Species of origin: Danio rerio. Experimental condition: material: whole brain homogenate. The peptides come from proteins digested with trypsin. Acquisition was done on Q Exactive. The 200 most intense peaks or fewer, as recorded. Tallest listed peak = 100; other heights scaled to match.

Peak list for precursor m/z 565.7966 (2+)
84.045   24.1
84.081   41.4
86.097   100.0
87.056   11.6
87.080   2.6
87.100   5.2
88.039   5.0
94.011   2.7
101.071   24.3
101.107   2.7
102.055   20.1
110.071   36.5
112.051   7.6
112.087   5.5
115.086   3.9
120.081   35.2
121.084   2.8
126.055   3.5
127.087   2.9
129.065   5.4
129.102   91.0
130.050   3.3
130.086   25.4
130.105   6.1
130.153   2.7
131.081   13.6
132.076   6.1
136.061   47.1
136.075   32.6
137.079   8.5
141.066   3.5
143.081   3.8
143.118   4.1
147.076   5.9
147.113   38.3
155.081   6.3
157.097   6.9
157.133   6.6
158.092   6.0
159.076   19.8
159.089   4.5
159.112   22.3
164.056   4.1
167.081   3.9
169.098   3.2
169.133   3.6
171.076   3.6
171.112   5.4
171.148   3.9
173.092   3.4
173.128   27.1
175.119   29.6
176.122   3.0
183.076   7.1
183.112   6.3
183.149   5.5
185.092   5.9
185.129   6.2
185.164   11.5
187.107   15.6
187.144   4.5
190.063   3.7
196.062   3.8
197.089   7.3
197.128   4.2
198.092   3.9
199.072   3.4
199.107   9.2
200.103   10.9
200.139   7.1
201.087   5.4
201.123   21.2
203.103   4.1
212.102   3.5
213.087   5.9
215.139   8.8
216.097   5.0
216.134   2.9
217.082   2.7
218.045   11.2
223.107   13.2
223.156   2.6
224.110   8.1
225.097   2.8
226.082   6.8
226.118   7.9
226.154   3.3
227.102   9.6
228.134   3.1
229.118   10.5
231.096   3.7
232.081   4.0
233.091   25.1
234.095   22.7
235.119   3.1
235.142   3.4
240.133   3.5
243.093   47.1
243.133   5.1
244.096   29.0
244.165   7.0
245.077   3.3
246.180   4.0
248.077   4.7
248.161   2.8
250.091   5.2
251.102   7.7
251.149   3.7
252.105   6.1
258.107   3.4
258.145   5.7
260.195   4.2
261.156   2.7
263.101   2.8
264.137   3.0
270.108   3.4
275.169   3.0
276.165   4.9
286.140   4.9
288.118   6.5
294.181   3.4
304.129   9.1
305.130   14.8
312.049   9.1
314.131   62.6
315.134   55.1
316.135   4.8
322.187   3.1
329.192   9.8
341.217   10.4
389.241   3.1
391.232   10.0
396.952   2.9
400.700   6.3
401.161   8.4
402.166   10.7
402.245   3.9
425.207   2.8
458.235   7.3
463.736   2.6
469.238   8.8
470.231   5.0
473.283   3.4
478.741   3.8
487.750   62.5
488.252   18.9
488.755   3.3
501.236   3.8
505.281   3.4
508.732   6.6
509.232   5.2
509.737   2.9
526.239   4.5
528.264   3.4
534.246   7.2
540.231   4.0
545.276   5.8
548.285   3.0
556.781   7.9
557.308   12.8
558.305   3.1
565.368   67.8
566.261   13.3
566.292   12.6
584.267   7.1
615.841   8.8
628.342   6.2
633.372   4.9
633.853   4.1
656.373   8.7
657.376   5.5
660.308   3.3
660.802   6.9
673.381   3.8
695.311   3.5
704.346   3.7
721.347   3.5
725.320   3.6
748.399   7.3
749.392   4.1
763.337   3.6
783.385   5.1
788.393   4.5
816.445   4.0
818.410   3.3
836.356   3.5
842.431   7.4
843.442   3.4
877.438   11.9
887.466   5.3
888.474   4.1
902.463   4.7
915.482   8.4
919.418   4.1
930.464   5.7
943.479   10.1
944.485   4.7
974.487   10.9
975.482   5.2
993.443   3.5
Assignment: GVPEDKNPFK
Assignment confidence: firm
Lower-ranked matches: -
Calculated mass: 1129.5768 Da | Precursor mass error: +1.7 ppm | Matched intensity: 23% | Order not shown by the fragments: G1-V2
Fragment ions: 129.102: a2+ | 487.750: y8++ | 84.081: immonium K-NH3 | 147.113: y1+ | 120.081: immonium F | 130.086: y1-NH3+ | 84.045: immonium E-H2O | 102.055: immonium E | 488.252: y8++ isotope | 877.438: y7+ | 87.056: immonium N | 974.487: y8+ | 391.232: y3+ | 748.399: y6+ | 584.267: int(PEDKN) | 157.097: b2+ | 130.105: a2+ isotope | 975.482: y8+ isotope | 88.039: immonium D | 633.372: y5+ | 478.741: y8-H2O++ | 505.281: y4+ | 294.181: y2+ | 226.154: a3+ | 488.755: y8++ 2nd isotope | 121.084: immonium F isotope | 101.107: immonium K